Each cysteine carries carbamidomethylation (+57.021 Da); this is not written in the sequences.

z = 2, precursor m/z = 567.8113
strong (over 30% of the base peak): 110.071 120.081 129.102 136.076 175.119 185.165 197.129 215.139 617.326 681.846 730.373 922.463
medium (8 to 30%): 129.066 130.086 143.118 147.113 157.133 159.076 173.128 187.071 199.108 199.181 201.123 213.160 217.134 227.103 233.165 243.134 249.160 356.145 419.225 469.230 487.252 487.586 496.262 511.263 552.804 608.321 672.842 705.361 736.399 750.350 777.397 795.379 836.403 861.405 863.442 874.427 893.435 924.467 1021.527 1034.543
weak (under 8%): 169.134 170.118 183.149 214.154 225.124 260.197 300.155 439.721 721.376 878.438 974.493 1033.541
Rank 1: LVGEGFLNTGK, confident
PTMs: none
Molecular formula: C51H83N13O16
Calculated monoisotopic mass: 1133.6081 Da
Matched intensity: 21%
Source protein: tRNA (Adenosine(37)-N6)-threonylcarbamoyltransferase complex dimerization subunit type 1 TsaB (tsaB, A0A857DKR8)
Organism: Dehalobacter restrictus
Residues whose order the peaks leave open: G3-E4, G5-L7, N8-G10
Peak assignments: 120.081 (imm F) | 129.102 (y1-H2O) | 130.086 (y1-NH3) | 147.113 (y1) | 185.165 (a2) | 213.160 (b2) | 419.225 (y4) | 736.399 (y7) | 922.463 (y9) | 1021.527 (y10)

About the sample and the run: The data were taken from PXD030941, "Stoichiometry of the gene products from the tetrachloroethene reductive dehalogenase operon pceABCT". organism=Dehalobacter restrictus. The sample was digested using trypsin. Run on Orbitrap Exploris 480, fragmented with HCD.